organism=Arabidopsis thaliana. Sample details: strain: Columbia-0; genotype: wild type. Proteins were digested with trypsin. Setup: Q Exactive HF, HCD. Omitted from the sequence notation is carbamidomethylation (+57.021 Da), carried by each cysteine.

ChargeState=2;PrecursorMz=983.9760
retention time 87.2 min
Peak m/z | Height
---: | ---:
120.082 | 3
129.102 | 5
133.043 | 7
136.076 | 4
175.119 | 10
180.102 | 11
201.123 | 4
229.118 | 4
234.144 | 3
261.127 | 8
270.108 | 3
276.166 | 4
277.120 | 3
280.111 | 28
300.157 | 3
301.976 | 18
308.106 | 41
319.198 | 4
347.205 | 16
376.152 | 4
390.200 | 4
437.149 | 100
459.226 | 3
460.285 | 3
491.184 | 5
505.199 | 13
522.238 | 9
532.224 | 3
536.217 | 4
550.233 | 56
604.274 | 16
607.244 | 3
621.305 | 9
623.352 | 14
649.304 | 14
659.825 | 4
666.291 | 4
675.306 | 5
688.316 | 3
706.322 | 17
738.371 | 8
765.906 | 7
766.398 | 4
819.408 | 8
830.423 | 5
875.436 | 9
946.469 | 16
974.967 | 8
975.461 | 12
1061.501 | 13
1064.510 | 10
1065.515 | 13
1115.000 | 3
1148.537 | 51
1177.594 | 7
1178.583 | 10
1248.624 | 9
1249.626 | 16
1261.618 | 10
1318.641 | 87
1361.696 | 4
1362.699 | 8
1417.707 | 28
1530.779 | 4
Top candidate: CFELVGISDAHDYLATR (leaning); CFELVGISDAHDYIATR (doubtful)
Observed mass: 1965.937 Da
Peak identities (best match):
120.082 → immonium F
133.043 → a1
136.076 → immonium Y
175.119 → y1
201.123 → internal IS
276.166 → y2
277.120 → internal FE
280.111 → a2
308.106 → b2
347.205 → y3
390.200 → internal FEL
437.149 → b3
460.285 → y4
522.238 → a4
532.224 → b4-H2O
550.233 → b4
621.305 → a5
623.352 → y5
649.304 → b5
659.825 → y12^2+
688.316 → b6-H2O
706.322 → b6
738.371 → y6
765.906 → y14^2+
819.408 → b7
830.423 → y15^2+
875.436 → y7
946.469 → y8
974.967 → p-H2O^2+
975.461 → p-NH3^2+
1061.501 → y9
1148.537 → y10
1261.618 → y11
1318.641 → y12
1417.707 → y13
1530.779 → y14